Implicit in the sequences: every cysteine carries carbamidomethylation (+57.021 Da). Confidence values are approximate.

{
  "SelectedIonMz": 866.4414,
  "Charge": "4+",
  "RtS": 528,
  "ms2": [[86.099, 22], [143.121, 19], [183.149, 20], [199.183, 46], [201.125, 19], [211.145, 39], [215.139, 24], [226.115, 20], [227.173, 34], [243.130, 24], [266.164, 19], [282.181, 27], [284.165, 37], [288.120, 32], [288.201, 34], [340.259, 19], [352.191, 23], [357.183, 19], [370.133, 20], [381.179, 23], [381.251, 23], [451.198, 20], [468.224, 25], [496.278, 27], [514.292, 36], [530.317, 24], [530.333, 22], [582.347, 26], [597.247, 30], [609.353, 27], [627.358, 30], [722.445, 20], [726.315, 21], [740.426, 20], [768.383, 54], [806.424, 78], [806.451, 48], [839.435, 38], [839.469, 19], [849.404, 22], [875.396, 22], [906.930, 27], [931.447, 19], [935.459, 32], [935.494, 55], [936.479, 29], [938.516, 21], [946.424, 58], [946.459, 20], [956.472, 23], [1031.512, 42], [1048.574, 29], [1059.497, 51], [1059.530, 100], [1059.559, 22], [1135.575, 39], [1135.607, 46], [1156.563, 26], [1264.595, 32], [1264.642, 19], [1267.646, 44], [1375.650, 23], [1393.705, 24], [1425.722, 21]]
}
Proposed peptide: ANGRAPYTDLPIAVLVNGGSASASEIVAGALQDHK
Probability: 0.60
Observed mass: 3461.736 Da
Labelled peaks:
y(2)+ 284.165
y(7)+ 768.383
y(8)+ 839.435
y(9)+ 938.516
y(12)+ 1267.646
y(14)+ 1425.722
y(18)++ 849.404
b(9)+ 946.424
b(10)+ 1059.530
b(11)+ 1156.563
y(3)-H2O+ 381.179
a(10)+ 1031.512

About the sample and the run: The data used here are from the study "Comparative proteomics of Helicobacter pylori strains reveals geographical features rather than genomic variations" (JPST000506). Experimental condition: organism: Helicobacter pylori. Digest: trypsin.